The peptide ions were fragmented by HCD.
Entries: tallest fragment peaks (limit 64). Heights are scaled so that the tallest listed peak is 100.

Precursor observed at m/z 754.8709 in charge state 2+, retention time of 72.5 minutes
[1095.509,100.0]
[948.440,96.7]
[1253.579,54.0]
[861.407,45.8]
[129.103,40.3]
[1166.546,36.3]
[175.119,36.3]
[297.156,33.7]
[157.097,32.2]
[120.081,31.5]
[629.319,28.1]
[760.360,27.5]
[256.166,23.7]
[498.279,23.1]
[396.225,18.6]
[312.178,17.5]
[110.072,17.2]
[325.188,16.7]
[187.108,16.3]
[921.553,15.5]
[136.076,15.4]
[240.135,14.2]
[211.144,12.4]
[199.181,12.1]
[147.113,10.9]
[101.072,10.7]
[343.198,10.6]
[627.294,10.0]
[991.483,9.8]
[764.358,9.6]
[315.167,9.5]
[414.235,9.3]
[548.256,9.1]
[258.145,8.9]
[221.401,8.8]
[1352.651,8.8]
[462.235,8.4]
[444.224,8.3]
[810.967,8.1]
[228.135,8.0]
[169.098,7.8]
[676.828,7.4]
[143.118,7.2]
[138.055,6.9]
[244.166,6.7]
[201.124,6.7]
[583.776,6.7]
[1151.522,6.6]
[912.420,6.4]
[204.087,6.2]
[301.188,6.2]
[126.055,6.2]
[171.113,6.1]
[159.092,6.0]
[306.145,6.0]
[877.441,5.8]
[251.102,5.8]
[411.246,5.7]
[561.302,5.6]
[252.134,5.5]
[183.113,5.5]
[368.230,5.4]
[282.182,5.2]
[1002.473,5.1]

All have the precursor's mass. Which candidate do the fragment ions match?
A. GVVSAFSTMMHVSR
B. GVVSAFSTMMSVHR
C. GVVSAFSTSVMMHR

B

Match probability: 99%
Marked peaks: 110.072 Imm-H, 120.081 Imm-F, 129.103 a2, 157.097 b2, 169.098 int VS-H2O, 175.119 y1, 187.108 int VS, 240.135 int VSA-H2O, 256.166 b3, 258.145 int VSA, 306.145 int SAF, 312.178 y2, 325.188 b4-H2O, 343.198 b4, 396.225 b5-H2O, 411.246 y3, 414.235 b5, 498.279 y4, 548.256 y9++, 561.302 b6, 583.776 y10++, 627.294 y11++, 629.319 y5, 676.828 y12++, 760.360 y6, 861.407 y7, 948.440 y8, 1095.509 y9, 1166.546 y10, 1253.579 y11, 1352.651 y12